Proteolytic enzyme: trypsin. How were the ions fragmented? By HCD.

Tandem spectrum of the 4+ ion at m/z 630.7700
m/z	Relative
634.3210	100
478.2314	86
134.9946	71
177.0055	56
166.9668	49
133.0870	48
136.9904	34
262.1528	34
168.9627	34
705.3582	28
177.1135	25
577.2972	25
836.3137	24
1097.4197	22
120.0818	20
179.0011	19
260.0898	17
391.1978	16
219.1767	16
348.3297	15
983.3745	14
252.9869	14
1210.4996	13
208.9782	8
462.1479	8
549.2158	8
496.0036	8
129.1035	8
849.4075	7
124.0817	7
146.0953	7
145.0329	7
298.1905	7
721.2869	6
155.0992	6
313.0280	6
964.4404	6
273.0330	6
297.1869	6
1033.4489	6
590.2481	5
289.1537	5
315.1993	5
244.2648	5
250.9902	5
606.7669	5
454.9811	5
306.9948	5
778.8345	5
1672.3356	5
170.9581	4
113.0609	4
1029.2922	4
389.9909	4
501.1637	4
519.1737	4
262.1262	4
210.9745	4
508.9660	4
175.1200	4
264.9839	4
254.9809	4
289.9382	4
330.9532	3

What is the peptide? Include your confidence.
FSHAM[Oxidation]MDFNLSGDSDGSAGVSESR (90%) or FSHAMM[Oxidation]DFNLSGDSDGSAGVSESR (5%)
These differ only in where the modification sits.

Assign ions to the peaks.
- 175.1200: y1
- 262.1528: y2
- 391.1978: y3
- 478.2314: y4
- 577.2972: y5
- 289.1537: y5++
- 634.3210: y6
- 705.3582: y7
- 849.4075: y9
- 964.4404: y10
- 590.2481: b5
- 721.2869: b6
- 836.3137: b7
- 983.3745: b8
- 1097.4197: b9
- 549.2158: b9++
- 1210.4996: b10
- 1033.4489: y11-H2O
- 260.0898: internal SGD
- 120.0818: Imm-F